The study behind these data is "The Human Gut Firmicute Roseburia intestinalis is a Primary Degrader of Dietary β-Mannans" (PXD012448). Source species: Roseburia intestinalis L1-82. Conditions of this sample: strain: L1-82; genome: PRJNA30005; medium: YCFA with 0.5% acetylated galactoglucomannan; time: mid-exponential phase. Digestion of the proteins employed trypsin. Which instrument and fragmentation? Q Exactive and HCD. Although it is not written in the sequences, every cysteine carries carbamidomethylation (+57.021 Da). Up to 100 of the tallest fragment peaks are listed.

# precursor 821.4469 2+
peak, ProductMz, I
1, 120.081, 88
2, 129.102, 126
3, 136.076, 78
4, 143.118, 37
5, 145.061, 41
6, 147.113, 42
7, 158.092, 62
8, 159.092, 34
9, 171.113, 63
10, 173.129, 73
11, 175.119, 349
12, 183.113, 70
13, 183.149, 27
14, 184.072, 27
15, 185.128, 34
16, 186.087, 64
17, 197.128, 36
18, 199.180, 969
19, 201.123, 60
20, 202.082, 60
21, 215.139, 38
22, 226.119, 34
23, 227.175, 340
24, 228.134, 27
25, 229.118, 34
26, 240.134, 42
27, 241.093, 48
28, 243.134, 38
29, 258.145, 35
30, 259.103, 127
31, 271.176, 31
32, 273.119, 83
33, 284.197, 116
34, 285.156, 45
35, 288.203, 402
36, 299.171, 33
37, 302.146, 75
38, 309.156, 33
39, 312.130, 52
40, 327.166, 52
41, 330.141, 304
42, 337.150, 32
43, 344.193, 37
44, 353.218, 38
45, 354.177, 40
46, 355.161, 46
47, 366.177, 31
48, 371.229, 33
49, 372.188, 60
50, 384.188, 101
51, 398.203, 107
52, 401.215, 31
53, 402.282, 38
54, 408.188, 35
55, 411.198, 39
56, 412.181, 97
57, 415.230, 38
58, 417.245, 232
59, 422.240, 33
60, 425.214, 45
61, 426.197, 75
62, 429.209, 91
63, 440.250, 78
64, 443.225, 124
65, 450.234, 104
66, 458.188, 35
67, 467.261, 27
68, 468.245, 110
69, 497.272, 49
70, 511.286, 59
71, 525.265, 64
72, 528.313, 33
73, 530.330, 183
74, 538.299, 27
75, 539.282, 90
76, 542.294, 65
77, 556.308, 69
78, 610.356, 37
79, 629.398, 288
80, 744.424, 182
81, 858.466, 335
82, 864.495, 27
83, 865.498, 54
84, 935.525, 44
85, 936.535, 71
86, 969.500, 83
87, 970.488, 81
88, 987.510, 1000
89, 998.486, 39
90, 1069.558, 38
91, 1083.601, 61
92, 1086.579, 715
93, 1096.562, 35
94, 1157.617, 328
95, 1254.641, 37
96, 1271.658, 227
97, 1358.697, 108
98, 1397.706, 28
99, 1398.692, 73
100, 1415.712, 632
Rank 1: LIGSNAVENDVIEIR
Probability: 99%
Modified residues: none | Molecular formula: C70H120N20O25 | Calculated mass: 1640.8733 Da | Precursor mass error: +3.6 ppm | Intensity explained: 76% | Backbone bonds with an ion: 13 of 14 | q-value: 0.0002 | Protein: Stage 0 sporulation protein A homolog (srrA_7, C7G8E1) | Precursor neutral mass: 1640.879 Da
Ion assignments: {"143.118": "internal IG-CO", "145.061": "internal GS", "158.092": "y1-NH3", "171.113": "internal IG", "175.119": "y1", "184.072": "internal SN-H2O", "186.087": "internal NA", "199.180": "a2", "201.123": "internal VE-CO", "202.082": "internal SN", "215.139": "internal IE-CO", "227.175": "b2", "229.118": "internal VE", "240.134": "internal IGS-H2O", "241.093": "internal GSN-H2O", "243.134": "internal IE", "258.145": "internal IGS", "259.103": "internal GSN", "271.176": "y2-NH3", "273.119": "internal SNA", "284.197": "b3", "285.156": "internal NAV", "288.203": "y2", "330.141": "internal GSNA", "353.218": "b4-H2O", "371.229": "b4", "372.188": "internal IGSN", "417.245": "y3", "458.188": "internal VEND", "467.261": "b5-H2O", "468.245": "b5-NH3", "528.313": "a6", "530.330": "y4", "538.299": "b6-H2O", "539.282": "b6-NH3", "556.308": "b6", "629.398": "y5", "744.424": "y6", "858.466": "y7", "969.500": "y8-H2O", "970.488": "y8-NH3", "987.510": "y8", "1069.558": "y9-NH3", "1086.579": "y9", "1157.617": "y10", "1254.641": "y11-NH3", "1271.658": "y11", "1358.697": "y12", "1397.706": "y13-H2O", "1398.692": "y13-NH3", "1415.712": "y13"}